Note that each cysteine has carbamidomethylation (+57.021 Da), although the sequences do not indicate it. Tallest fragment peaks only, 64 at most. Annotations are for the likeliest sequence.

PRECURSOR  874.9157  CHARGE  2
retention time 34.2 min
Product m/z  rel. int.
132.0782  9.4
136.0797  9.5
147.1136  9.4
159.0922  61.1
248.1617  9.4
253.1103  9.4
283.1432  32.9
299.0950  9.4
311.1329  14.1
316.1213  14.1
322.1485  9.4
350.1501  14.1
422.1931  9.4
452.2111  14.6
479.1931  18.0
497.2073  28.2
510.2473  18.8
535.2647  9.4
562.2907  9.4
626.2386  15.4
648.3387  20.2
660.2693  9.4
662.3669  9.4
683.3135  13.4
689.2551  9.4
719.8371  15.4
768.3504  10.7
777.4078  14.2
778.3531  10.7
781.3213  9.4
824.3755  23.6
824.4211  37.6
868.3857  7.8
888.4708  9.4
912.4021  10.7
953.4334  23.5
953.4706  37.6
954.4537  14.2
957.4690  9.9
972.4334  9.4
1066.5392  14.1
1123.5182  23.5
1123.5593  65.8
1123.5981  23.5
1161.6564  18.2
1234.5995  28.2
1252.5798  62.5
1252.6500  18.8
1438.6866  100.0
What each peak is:
147.11 → y1
248.16 → y2
510.25 → y4
824.42 → y7
953.47 → y8
1066.54 → y9
1123.56 → y10
562.29 → y10^2
1252.58 → y11
1438.69 → y12
719.84 → y12^2
311.13 → b2
497.21 → b3
626.24 → b4
1234.60 → y11-H2O
479.19 → b3-H2O
778.35 → b6-H2O
283.14 → a2
322.15 → YW-CO internal
350.15 → YW internal
159.09 → imm(W)
Best candidate: FYWEGLENTVDFTK
ID confidence: confident, 99%
PTMs: none; Intensity explained: 62%; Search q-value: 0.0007; Neutral mass: 1747.817 Da; Order taken from the database: F1-Y2, N8-V10, D11-F12

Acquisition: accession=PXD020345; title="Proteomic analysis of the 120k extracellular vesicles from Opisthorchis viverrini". Sample species: Opisthorchis viverrini. The proteins underwent trypsin digestion. The mass spectrometer used for acquisition was TripleTOF 6600.